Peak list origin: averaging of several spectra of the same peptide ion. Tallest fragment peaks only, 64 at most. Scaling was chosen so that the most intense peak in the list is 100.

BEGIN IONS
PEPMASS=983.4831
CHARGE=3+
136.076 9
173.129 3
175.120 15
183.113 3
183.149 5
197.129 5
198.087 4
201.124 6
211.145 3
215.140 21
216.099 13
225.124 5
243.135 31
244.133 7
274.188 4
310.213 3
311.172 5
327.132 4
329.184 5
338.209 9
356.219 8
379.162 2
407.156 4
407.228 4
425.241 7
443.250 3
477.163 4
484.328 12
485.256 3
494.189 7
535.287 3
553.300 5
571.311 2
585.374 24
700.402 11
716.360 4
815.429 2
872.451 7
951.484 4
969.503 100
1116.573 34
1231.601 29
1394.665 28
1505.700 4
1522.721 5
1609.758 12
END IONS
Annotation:
175.120  y1 +R
274.188  y2 +V
484.328  y4 +PI
585.374  y5 +T
700.402  y6 +D
815.429  y7 +D
872.451  y8 +G
969.503  y9 +P
485.256  y9^2
1116.573  y10 +F
1231.601  y11 +D
1394.665  y12 +Y
1522.721  y13 +Q
1609.758  y14 +S
225.124  b2 +E(-18.01)L
1505.700  y13-17
197.129  a2
173.129  LS-28 internal
183.113  LS-18 internal
183.149  PI-28 internal
198.087  SQ-18 internal
201.124  LS internal
211.145  PI internal
215.140  EL-28 internal
216.099  SQ internal
243.135  EL internal
310.213  PIV internal
311.172  LSQ-18 internal
329.184  LSQ internal
338.209  ELL-18 internal
356.219  ELL internal
379.162  SQY internal
407.156  QYD internal
443.250  ELLS internal
494.189  SQYD internal
136.076  immonium Y
244.133  EL internal isotope
Interpretation: E(-18.01)LVEM(+15.99)EVRELLSQYDFPGDDTPIVR
Conf.: high
Other candidates: none found
Modifications: cyclisation to pyroglutamate on E1 and oxidation on M5 | Theoretical neutral mass: 2947.4273 Da | Stretches of unproven order: E1-L2, V3-L11, P22-I23

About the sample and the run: The specimen is from Escherichia coli. Spectra were acquired by HCD fragmentation.